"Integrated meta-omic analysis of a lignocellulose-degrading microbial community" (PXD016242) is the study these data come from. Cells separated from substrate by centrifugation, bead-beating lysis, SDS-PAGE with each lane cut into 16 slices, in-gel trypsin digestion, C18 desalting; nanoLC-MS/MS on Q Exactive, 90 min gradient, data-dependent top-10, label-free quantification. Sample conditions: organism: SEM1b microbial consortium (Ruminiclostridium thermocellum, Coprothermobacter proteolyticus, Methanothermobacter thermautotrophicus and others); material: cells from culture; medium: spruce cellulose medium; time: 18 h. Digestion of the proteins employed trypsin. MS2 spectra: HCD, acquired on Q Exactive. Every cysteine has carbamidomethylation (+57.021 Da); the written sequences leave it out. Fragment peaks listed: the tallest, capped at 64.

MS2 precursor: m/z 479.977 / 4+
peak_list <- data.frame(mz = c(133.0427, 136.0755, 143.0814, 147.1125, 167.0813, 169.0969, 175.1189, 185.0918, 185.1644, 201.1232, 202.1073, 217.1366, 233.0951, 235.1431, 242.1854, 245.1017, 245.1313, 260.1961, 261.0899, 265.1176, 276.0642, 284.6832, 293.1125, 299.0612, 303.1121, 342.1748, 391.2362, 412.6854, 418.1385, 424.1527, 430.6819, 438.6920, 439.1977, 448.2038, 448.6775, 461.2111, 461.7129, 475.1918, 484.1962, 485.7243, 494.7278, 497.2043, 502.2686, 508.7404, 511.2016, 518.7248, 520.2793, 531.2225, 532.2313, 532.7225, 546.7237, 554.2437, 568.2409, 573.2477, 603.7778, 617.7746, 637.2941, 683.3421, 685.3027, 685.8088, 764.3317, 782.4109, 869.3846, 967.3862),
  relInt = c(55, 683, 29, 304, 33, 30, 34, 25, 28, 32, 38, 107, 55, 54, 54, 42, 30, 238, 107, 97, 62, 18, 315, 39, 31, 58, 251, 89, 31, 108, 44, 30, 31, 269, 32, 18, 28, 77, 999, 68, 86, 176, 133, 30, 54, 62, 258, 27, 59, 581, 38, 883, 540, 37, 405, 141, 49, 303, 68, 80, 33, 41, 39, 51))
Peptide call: AACDLLGLDPAVYEMLK and a potassium ion in place of a proton (+37.956 Da), position not fixed by the fragments
Match confidence: 0.90
Observed mass: 1915.879 Da
Peak annotations: 133.04 = immonium C(cam); 136.08 = immonium Y; 143.08 = b2; 147.11 = y1; 242.19 = y2-H2O; 260.20 = y2; 303.11 = b3; 342.17 = y5++; 391.24 = y3; 418.14 = b4; 424.15 = int YEM; 502.27 = y4-H2O; 520.28 = y4; 531.22 = b5; 637.29 = y11++; 683.34 = y5; 782.41 = y6; 967.39 = b9